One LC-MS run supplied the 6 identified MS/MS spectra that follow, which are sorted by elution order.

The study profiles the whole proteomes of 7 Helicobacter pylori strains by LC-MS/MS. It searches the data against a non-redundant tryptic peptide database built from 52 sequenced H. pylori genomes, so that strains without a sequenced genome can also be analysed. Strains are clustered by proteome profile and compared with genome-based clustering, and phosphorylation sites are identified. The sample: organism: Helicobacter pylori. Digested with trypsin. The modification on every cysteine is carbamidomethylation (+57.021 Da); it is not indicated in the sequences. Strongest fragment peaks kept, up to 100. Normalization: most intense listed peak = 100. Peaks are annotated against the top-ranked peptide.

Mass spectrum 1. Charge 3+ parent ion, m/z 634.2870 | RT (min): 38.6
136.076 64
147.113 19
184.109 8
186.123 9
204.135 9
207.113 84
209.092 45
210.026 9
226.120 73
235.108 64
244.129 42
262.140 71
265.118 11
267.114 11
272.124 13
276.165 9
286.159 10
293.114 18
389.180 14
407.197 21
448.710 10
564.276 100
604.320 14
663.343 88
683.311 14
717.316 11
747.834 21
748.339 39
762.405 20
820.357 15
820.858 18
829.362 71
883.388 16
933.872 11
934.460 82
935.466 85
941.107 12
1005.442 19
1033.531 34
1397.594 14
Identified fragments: 147.113 is y1 +K | 262.140 is y2 +D | 683.311 is y11^2 | 747.834 is y12^2 +E | 829.362 is y13^2 +Y | 244.129 is b2 +DK | 407.197 is b3 +Y | 820.357 is b13^2 | 820.858 is y13-NH3^2 | 226.120 is b2-H2O | 389.180 is b3-H2O | 136.076 is imm. Y
Hits:
1) DKYEVFGDRHYNDDK - 0.90
Chemical formula: C83H117N23O29
Precursor mass error: +0.2 ppm
Matched intensity: 34%
From protein: Acetyl-coenzyme A carboxylase carboxyl transferase subunit alpha (accA, O25283)

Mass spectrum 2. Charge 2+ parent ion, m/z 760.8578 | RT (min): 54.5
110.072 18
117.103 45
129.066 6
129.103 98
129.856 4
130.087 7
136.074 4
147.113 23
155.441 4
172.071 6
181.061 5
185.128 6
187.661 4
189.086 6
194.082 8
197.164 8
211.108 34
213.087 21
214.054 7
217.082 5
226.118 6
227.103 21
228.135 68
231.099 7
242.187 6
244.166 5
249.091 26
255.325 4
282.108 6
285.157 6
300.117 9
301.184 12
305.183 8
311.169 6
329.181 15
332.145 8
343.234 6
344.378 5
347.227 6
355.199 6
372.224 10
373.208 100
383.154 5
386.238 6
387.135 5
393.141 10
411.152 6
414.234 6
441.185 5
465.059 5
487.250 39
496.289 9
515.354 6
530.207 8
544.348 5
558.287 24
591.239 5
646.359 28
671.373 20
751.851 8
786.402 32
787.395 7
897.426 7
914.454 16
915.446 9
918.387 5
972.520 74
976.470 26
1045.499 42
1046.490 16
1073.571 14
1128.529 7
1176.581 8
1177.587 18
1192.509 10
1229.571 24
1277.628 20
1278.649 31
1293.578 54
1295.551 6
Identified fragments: 147.113 is y1 +K | 373.208 is y3 +PE | 487.250 is y4 +N | 558.287 is y5 +A | 671.373 is y6 +L | 786.402 is y7 +D | 914.454 is y8 +Q | 1045.499 is y9 +M | 1293.578 is y11 +TM[Oxidation] | 228.135 is b2 +VQ | 329.181 is b3 +T | 129.103 is y1-H2O | 130.087 is y1-NH3 | 355.199 is y3-H2O | 897.426 is y8-NH3 | 1128.529 is y10-CH4SO | 211.108 is b2-NH3 | 311.169 is b3-H2O | 301.184 is a3 | 751.851 is precursor-H2O^2
Hits:
1) VQTM[Oxidation]MQDLANPEK - 0.98
Chemical formula: C62H105N17O23S2
Precursor mass error: -0.0 ppm
Matched intensity: 48%
From protein: Translation initiation factor IF-3 (infC, P55973)

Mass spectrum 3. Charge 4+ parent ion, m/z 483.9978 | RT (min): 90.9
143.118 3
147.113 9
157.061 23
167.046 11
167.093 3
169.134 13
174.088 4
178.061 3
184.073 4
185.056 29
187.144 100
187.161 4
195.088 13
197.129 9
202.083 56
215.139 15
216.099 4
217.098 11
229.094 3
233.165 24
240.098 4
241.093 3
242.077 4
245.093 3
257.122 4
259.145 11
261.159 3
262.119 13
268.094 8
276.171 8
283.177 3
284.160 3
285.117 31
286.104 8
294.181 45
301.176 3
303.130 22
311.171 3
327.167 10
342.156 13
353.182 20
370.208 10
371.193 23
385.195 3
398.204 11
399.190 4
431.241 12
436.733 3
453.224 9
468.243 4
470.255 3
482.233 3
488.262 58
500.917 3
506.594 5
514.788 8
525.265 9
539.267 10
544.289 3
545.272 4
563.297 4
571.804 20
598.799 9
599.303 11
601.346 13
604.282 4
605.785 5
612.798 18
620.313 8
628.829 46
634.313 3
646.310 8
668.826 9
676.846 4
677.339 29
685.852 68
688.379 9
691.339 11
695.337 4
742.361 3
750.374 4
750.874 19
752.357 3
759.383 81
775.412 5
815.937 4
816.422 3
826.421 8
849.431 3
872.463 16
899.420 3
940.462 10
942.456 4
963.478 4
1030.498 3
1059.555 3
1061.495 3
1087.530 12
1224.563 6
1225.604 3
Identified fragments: 147.113 is y1 +K | 294.181 is y2 +F | 431.241 is y3 +H | 488.262 is y4 +G | 601.346 is y5 +L | 301.176 is y5^2 | 688.379 is y6 +S | 775.412 is y7 +S | 259.145 is y7^3 | 872.463 is y8 +P | 436.733 is y8^2 | 514.788 is y9^2 +R | 571.804 is y10^2 +N | 628.829 is y11^2 +N | 685.852 is y12^2 +N | 759.383 is y13^2 +F | 506.594 is y13^3 | 815.937 is y14^2 +L | 544.289 is y14^3 | 202.083 is b2 +SN | 303.130 is b3 +T | 276.171 is y2-H2O | 563.297 is y10-NH3^2 | 620.313 is y11-NH3^2 | 676.846 is y12-H2O^2 | 677.339 is y12-NH3^2 | 750.374 is y13-H2O^2 | 750.874 is y13-NH3^2 | 184.073 is b2-H2O | 185.056 is b2-NH3 | 285.117 is b3-H2O | 286.104 is b3-NH3 | 398.204 is b4-H2O | 399.190 is b4-NH3 | 545.272 is b5-H2O | 174.088 is a2 | 167.093 is int GH-CO | 187.144 is int TL-CO | 195.088 is int GH | 197.129 is int TL-H2O | 215.139 is int TL | 216.099 is int NT | 229.094 is int NN | 233.165 is int LF-CO | 261.159 is int LF | 262.119 is int FN | 342.156 is int GHF | 385.195 is int NNR
Hits:
1) SNTLFNNNRPSSLGHFK - 0.99
Chemical formula: C84H129N27O26
Precursor mass error: +1.0 ppm
Matched intensity: 71%
From protein: ADP-glyceromanno-heptose 6-epimerase (rfaD, A0AB37V1K7)

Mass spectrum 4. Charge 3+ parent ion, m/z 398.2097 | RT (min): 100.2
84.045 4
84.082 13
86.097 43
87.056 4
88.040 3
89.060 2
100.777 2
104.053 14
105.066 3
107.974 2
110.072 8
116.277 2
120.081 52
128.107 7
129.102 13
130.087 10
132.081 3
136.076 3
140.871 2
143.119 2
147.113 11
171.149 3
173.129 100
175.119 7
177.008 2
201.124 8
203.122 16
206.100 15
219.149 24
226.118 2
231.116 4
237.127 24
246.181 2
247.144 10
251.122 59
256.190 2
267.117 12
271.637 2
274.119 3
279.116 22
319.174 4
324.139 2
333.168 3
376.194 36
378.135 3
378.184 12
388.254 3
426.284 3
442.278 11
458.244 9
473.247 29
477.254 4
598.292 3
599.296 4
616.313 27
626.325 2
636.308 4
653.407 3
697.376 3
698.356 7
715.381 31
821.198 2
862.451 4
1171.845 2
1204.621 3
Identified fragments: 175.119 is y1 +R | 319.174 is y3 +GS | 376.194 is y4 +G | 473.247 is y5 +P | 237.127 is y5^2 | 247.144 is b2 +VF | 378.184 is b3 +M | 477.254 is b4 +V | 271.637 is y6-H2O^2 | 698.356 is y8-H2O | 219.149 is a2 | 104.053 is imm. M | 120.081 is imm. F
Hits:
1) VFMVVGSPGGSR - 0.99
Chemical formula: C52H85N15O15S
Precursor mass error: +0.2 ppm
Matched intensity: 31%

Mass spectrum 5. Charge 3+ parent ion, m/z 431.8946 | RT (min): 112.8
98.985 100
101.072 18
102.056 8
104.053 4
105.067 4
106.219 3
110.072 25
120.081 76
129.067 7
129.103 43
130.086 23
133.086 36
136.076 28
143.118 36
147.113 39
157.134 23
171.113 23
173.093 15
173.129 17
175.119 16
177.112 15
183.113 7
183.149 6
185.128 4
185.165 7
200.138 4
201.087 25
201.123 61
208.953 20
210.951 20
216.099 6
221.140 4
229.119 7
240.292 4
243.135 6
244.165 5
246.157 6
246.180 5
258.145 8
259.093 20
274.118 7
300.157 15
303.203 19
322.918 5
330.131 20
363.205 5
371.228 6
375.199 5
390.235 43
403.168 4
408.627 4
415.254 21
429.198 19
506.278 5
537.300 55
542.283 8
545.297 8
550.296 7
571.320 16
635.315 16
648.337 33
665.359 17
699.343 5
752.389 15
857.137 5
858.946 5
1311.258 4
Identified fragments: 147.113 is y1 +K | 246.180 is y2 +V | 303.203 is y3 +G | 390.235 is y4 +S | 537.300 is y5 +F | 665.359 is y6 +Q | 752.389 is y7 +S | 171.113 is b2 +VA | 300.157 is b3 +E | 429.198 is b4 +E | 542.283 is b5 +L | 129.103 is y1-H2O | 130.086 is y1-NH3 | 648.337 is y6-NH3 | 143.118 is a2 | 330.131 is int AEE | 101.072 is imm. Q | 102.056 is imm. E | 120.081 is imm. F
Hits:
1) VAEELSQFSGVK - 0.99
Chemical formula: C57H92N14O20
Precursor mass error: +0.6 ppm
Matched intensity: 45%
From protein: Fumarate hydratase class II (fumC, O25883)

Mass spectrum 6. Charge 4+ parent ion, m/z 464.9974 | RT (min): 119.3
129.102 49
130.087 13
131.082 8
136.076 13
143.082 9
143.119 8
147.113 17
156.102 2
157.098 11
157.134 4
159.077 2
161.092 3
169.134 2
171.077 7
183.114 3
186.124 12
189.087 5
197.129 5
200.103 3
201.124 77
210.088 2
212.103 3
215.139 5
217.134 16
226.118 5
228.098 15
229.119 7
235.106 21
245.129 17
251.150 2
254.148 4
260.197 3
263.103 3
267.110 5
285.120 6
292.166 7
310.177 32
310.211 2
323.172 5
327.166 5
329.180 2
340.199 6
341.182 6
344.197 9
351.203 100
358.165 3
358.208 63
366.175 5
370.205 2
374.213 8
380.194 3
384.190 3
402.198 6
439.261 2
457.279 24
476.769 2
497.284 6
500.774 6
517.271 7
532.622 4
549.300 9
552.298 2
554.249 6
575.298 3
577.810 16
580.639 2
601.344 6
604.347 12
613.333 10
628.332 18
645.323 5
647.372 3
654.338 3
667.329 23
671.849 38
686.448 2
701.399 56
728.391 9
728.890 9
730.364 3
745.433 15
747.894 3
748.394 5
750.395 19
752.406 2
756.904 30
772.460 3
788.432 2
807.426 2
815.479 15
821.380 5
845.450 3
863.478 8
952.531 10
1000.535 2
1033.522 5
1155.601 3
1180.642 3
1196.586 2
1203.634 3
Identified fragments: 147.113 is y1 +K | 310.177 is y2 +Y | 613.333 is y5 +FGV | 750.395 is y6 +H | 863.478 is y7 +L | 1000.535 is y8 +H | 500.774 is y8^2 | 549.300 is y9^2 +P | 577.810 is y10^2 +G | 628.332 is y11^2 +T | 671.849 is y12^2 +S | 728.391 is y13^2 +L | 756.904 is y14^2 +G | 807.426 is y15^2 +T | 157.098 is b2 +VG | 402.198 is b5 +STG | 130.087 is y1-NH3 | 292.166 is y2-H2O | 747.894 is y14-H2O^2 | 748.394 is y14-NH3^2 | 226.118 is b3-H2O | 327.166 is b4-H2O | 384.190 is b5-H2O | 129.102 is a2 | 136.076 is imm. Y | 728.890 is y13^2 iso1
Hits:
1) VGSTGLSTGPHLHFGVYK - 0.99
Chemical formula: C85H129N23O24
Precursor mass error: +1.3 ppm
Matched intensity: 32%